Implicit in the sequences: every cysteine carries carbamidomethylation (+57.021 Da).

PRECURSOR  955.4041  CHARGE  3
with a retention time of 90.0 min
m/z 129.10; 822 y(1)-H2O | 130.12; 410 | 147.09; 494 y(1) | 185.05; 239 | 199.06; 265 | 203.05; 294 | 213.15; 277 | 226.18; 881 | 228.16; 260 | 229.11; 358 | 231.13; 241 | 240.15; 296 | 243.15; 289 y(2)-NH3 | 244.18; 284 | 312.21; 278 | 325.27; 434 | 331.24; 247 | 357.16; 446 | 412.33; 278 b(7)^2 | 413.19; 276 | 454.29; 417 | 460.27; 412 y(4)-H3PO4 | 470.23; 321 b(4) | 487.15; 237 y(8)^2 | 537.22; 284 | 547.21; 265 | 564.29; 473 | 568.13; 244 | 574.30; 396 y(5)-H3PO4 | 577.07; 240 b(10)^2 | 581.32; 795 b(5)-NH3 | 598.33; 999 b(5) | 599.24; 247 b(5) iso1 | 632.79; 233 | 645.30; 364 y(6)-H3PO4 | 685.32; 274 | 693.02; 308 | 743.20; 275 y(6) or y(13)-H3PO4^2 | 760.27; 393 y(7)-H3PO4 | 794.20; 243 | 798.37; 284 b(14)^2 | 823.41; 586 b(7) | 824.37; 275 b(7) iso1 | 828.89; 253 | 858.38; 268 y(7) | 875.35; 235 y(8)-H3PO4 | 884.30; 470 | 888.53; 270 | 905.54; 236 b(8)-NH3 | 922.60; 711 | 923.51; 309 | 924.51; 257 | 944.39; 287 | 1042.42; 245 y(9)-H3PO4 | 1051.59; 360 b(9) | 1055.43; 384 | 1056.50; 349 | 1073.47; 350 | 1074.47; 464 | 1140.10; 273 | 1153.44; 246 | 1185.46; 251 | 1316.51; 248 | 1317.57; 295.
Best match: KLNNQPQVETEANEES[Phospho]DDANS[Phospho]MIK (confidence 0.90); or KLNNQPQVET[Phospho]EANEESDDANS[Phospho]MIK (confidence 0.10)
Monoisotopic mass: 2863.1620 Da | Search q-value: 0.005 | Protein match: Oxysterol-binding protein homolog 1 (SWH1, P35845) | Position in protein: 663-686 | Precursor neutral mass: 2863.190 Da

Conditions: Organism(s): Saccharomyces cerevisiae. Digestion of the proteins employed trypsin. The experiment used Orbitrap Fusion Lumos as its mass spectrometer. Low-resolution MS/MS; allow 0.5 m/z on fragment masses.